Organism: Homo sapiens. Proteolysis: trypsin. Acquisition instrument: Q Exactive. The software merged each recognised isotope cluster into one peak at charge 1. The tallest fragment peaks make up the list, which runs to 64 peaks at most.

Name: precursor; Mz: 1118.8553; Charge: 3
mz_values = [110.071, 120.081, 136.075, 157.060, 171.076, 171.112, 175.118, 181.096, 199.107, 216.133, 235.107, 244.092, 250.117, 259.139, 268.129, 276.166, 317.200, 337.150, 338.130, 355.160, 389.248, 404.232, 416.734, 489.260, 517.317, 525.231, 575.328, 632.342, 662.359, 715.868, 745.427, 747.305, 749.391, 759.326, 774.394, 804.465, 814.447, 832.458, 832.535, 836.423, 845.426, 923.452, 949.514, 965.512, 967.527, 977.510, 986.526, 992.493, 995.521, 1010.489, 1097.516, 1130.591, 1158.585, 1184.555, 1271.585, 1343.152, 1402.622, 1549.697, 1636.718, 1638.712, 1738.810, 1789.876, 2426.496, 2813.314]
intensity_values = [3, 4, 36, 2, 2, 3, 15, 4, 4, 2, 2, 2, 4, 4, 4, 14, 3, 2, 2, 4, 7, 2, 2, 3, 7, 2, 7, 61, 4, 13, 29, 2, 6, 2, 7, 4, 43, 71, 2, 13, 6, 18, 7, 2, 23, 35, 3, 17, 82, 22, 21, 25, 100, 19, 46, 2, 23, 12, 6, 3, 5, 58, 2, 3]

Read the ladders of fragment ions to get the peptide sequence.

Precursor (3+) at m/z 1118.8553: neutral mass 3353.544 Da.

y series, reading in from the C-terminus, initial value water plus a proton (19.018):
y1 175.118: +156.100 = R
y2 276.166: +101.048 = T
y3 389.248: +113.082 = L/I
y4 575.328: +186.080 = W
y5 662.359: +87.031 = S
y6 749.391: +87.032 = S
y7 836.423: +87.032 = S
y8 923.452: +87.029 = S
y9 1010.489: +87.037 = S
y10 1097.516: +87.027 = S
y11 1184.555: +87.039 = S
y12 1271.585: +87.030 = S
y13 1402.622: +131.037 = M
y14 1549.697: +147.075 = F
y15 1636.718: +87.021 = S
How far from the last y ion to MH+? 1717.83 = an unread stretch

b-ion series, N-terminus onward, starting at 1.007 (a proton):
b1 317.200: +316.193 = S with the terminal +229.16
b2 404.232: +87.032 = S
b3 517.317: +113.085 = L/I
b4 632.342: +115.025 = D
b5 745.427: +113.085 = L/I
b6 832.458: +87.031 = S
b7 995.521: +163.063 = Y
b8 1158.585: +163.064 = Y

Between the cleavages of b 1158.585 and y 1636.718, by the precursor mass: 560.26 = an unread stretch

What the steps support is [TMT6plex]-SSLDLSYY[560.26 Da]SFMSSSSSSSSWLTR; they leave the rest open. Each L may be isoleucine.

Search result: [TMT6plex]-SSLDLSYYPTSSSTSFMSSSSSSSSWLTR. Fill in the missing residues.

- PTSSST: calculated 560.244, observed 560.26
The peptide's calculated mass is 3353.545 Da.

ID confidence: high
Peak identities: 120.08 -> immonium F; 136.08 -> immonium Y; 171.11 -> PT-CO internal; 175.12 -> y1; 181.10 -> PT-H2O internal; 199.11 -> PT internal; 235.11 -> SF internal; 259.14 -> y2-NH3; 276.17 -> y2; 317.20 -> b1; 389.25 -> y3; 404.23 -> b2; 517.32 -> b3; 525.23 -> YYPT internal; 575.33 -> y4; 632.34 -> b4; 662.36 -> y5; 745.43 -> b5; 749.39 -> y6; 804.47 -> a6; 814.45 -> b6-H2O; 832.46 -> b6; 836.42 -> y7; 923.45 -> y8; 967.53 -> a7; 977.51 -> b7-H2O; 995.52 -> b7; 1010.49 -> y9; 1097.52 -> y10; 1130.59 -> a8; 1158.59 -> b8; 1184.56 -> y11; 1271.59 -> y12; 1402.62 -> y13; 1549.70 -> y14; 1636.72 -> y15